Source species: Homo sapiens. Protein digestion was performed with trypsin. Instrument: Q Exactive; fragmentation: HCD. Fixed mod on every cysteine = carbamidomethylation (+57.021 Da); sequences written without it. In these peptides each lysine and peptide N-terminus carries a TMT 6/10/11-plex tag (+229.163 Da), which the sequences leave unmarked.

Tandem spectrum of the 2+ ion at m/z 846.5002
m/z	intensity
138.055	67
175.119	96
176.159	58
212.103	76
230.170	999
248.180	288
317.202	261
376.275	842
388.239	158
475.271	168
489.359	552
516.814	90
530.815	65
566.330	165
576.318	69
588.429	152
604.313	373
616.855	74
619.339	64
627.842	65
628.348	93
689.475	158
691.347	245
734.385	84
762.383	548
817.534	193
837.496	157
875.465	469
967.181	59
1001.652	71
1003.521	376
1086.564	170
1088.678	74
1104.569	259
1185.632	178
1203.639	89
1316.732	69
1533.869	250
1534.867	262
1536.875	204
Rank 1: SASESALQTVIK
Estimated confidence: 99%
Modifications: only the fixed ones
Formula: C68[13C]8H132N16[15N]2O24
Cleavages seen: 11 of 11
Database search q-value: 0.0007
Species: Homo sapiens
Neutral mass: 1690.986 Da
Peaks accounted for:
m/z 230.170: cleaved tag
m/z 376.275: y1
m/z 489.359: y2
m/z 762.383: b6
m/z 875.465: b7
m/z 1003.521: b8
m/z 604.313: b4
m/z 317.202: b1
m/z 1104.569: b9
m/z 691.347: b5
m/z 817.534: y5
m/z 1185.632: b10-H2O
m/z 1086.564: b9-H2O
m/z 475.271: b3
m/z 689.475: y4
m/z 388.239: b2
m/z 837.496: precursor-H2O(2+)
m/z 588.429: y3
m/z 1203.639: b10
m/z 734.385: a6
m/z 1088.678: y8
m/z 1001.652: y7
m/z 1316.732: b11
m/z 576.318: a4